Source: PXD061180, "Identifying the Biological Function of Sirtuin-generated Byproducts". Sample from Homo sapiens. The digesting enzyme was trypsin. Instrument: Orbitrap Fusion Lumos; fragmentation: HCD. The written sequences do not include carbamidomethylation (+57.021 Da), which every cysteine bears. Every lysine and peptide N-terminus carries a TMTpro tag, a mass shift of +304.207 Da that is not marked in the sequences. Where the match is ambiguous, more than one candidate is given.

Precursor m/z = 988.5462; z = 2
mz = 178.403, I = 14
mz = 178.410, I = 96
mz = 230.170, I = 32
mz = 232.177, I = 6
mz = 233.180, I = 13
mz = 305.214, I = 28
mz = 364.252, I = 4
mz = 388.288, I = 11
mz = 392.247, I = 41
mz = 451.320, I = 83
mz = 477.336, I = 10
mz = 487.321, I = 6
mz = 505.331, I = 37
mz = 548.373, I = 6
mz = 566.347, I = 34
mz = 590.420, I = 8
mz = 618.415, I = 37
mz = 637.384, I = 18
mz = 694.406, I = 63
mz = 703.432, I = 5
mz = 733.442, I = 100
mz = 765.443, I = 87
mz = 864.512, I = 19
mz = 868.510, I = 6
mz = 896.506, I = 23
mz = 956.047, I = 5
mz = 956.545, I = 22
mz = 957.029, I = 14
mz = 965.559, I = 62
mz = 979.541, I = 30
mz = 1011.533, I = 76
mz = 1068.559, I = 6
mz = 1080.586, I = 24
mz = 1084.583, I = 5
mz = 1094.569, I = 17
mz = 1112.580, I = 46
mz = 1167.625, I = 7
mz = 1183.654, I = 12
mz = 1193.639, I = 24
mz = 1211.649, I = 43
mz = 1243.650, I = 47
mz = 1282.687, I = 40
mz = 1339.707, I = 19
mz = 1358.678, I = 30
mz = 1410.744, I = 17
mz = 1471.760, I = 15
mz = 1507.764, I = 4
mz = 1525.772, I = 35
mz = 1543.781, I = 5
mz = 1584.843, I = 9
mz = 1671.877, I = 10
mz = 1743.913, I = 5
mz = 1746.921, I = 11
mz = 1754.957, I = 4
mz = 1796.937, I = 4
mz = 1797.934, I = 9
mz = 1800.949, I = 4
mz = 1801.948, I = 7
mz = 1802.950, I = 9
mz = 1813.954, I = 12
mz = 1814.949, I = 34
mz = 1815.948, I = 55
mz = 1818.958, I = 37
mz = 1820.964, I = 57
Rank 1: SLLDYDTVAGADK [99%]
Mods: only the fixed ones | Formula: C75[13C]14H144N16[15N]4O29 | Theoretical neutral mass: 1975.0759 Da | Intensity explained: 70% | Bond coverage: 12 of 12 | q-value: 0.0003 | From protein: Splicing factor 3B subunit 3 (SF3B3, Q15393) | Species: Homo sapiens | Measured neutral mass: 1975.078 Da | Specificity: one end was not made by the enzyme
Marked peaks:
cleaved tag: 305.21
a1: 364.25
b1: 392.25
y1: 451.32
a2: 477.34
b2-H2O: 487.32
b2: 505.33
y2: 566.35
a3: 590.42
b3: 618.42
y3: 637.38
y4: 694.41
b4: 733.44
y5: 765.44
y6: 864.51
a5: 868.51
b5: 896.51
y7: 965.56
precursor-H2O^2: 979.54
b6: 1011.53
y8: 1080.59
a7: 1084.58
b7-H2O: 1094.57
b7: 1112.58
a8: 1183.65
b8-H2O: 1193.64
b8: 1211.65
y9: 1243.65
b9: 1282.69
b10: 1339.71
y10: 1358.68
b11: 1410.74
y11: 1471.76
b12-H2O: 1507.76
b12: 1525.77
y12: 1584.84